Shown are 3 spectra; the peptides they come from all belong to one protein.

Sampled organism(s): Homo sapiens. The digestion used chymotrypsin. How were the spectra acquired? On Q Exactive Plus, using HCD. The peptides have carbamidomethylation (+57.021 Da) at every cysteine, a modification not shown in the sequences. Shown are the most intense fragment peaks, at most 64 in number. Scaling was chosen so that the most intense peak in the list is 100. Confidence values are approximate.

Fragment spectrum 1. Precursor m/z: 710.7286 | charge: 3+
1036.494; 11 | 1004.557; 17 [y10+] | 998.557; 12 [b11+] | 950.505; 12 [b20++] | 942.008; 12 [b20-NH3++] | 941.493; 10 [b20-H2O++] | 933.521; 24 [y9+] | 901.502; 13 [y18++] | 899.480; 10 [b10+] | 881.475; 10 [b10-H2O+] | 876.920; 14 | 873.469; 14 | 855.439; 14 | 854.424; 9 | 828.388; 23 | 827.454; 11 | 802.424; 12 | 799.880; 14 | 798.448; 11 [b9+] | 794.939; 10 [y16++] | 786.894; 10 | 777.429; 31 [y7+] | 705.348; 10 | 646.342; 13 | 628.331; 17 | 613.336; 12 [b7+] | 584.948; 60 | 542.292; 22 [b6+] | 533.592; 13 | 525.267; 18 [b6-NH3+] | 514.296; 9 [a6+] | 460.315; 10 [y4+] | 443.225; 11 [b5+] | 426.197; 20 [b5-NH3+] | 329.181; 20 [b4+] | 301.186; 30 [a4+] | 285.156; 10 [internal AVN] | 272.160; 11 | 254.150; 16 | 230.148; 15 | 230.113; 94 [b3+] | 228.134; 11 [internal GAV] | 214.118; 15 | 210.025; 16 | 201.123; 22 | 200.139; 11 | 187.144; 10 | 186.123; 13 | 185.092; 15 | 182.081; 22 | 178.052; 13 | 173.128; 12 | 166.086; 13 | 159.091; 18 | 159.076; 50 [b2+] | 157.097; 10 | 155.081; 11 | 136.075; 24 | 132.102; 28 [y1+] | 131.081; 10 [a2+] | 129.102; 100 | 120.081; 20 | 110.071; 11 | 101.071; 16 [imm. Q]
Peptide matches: {"TGAVNVAKGTVQAGVDTTKTVL": "99%"}

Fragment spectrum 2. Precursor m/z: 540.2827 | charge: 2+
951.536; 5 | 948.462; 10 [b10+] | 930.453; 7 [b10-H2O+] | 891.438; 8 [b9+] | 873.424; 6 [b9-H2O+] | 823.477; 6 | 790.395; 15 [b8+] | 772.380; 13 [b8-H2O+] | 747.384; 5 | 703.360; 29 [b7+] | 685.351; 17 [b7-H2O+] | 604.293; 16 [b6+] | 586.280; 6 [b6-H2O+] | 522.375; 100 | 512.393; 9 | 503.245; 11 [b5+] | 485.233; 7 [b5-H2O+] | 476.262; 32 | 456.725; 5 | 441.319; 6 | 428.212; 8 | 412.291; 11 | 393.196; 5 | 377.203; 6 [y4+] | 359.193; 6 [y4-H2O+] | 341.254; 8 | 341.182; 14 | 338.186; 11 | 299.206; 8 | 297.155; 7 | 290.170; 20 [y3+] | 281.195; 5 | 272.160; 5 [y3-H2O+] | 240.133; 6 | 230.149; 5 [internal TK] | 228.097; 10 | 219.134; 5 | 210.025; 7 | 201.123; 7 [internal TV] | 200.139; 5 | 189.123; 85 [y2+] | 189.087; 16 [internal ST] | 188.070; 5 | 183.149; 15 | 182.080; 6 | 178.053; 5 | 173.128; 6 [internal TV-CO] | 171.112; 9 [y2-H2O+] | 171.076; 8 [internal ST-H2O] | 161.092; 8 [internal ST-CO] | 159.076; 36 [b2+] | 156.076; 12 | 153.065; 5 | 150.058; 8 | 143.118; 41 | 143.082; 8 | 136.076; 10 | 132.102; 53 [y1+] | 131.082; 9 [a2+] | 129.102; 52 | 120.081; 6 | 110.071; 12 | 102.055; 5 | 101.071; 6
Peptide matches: {"TGTKDTVSTGL": "99%"}

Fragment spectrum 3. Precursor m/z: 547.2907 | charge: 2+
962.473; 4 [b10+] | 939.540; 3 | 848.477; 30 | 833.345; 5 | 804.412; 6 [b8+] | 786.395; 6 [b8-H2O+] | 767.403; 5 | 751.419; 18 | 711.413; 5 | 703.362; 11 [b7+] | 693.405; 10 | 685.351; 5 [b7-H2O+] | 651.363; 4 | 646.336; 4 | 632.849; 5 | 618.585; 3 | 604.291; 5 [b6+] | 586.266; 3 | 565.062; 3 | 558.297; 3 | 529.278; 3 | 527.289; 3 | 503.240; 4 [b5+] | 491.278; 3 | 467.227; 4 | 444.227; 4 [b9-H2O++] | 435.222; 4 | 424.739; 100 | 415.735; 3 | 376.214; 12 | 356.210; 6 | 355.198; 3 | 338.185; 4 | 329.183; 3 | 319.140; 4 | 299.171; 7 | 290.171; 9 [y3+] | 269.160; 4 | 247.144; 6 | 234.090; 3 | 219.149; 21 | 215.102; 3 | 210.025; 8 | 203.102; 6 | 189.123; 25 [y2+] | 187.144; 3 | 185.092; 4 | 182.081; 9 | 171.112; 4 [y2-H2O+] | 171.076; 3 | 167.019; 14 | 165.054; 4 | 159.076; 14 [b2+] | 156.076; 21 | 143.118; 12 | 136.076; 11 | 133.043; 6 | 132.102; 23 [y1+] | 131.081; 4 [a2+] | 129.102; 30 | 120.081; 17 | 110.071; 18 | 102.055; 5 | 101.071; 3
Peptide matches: {"TGTKDTVTTGL": "99%"}

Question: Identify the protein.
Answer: Perilipin-4 (PLIN4, Q96Q06).

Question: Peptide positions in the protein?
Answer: TGTKDTVSTGL (166-176), TGAVNVAKGTVQAGVDTTKTVL (177-198), TGTKDTVTTGL (595-605).

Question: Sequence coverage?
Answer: A total of 44 of 1371 residues (3%).